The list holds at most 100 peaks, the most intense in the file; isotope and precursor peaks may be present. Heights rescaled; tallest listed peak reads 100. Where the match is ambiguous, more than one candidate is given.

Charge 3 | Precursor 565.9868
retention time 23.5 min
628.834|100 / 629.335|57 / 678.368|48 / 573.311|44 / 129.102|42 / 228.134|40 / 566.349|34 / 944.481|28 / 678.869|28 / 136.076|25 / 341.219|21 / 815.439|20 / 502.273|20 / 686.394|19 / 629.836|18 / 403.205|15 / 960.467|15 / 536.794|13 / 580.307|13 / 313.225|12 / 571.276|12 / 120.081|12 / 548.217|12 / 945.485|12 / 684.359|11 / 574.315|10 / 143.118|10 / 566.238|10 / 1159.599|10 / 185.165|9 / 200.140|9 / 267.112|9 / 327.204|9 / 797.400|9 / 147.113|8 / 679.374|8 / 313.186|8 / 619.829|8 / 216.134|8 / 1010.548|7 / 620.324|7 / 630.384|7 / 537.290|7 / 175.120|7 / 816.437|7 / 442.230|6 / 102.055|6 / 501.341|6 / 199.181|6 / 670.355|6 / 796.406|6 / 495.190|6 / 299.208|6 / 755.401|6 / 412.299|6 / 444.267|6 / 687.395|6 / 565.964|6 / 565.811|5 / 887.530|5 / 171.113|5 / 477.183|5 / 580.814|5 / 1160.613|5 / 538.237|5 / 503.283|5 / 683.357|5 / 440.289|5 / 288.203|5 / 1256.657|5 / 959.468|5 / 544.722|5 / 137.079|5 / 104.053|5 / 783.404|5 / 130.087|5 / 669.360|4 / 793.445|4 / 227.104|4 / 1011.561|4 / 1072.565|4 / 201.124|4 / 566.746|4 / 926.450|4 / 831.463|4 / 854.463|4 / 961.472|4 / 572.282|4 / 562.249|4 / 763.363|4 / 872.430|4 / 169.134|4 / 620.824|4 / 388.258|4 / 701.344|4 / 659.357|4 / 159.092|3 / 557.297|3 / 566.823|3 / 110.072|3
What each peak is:
- 175.120: y(1)
- 403.205: y(3)
- 502.273: y(4)
- 573.311: y(5)
- 686.394: y(6)
- 815.439: y(7)
- 944.481: y(8)
- 1072.565: y(9)
- 536.794: y(9)(2+)
- 1159.599: y(10)
- 580.307: y(10)(2+)
- 1256.657: y(11)
- 628.834: y(11)(2+)
- 678.368: y(12)(2+)
- 228.134: b(3)
- 341.219: b(4)
- 440.289: b(5)
- 1010.548: b(10)
- 669.360: y(6)-17
- 619.829: y(11)-18(2+)
- 200.140: a(3)
- 313.225: a(4)
- 143.118: int. GL-28
- 171.113: int. GL
- 216.134: int. SK
- 313.186: int. PSK
- 442.230: int. PSKE
- 571.276: int. PSKEE
- 684.359: int. PSKEEI
- 102.055: immonium E
- 572.282: int. PSKEE M+1
- 574.315: y(5) M+1
- 580.814: y(10)(2+) M+1
- 629.335: y(11)(2+) M+1
- 629.836: y(11)(2+) M+2
- 678.869: y(12)(2+) M+1
- 679.374: y(12)(2+) M+2
- 687.395: y(6) M+1
- 816.437: y(7) M+1
- 945.485: y(8) M+1
- 1011.561: b(10) M+1
Suggested sequence: GGLIVPSKEEIAVNNR
Estimated confidence: 99%
PTMs: none
Molecular formula: C73H126N22O24
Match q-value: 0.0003
Protein: Ribosomal RNA small subunit methyltransferase H (rsmH, F0RDS6)
Location: 271-286
Taxon: Cellulophaga lytica
Order taken from the database: G1-L3

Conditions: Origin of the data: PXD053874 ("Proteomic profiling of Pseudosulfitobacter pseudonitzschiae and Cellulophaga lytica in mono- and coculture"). Species listed for the study: Cellulophaga lytica and Pseudosulfitobacter pseudonitzschiae. Sample conditions: material: cells from agar colonies; medium: RMAR agar (1.2% agar). Peptides were produced with trypsin as the protease. Spectra were recorded on Orbitrap Exploris 480 using HCD fragmentation.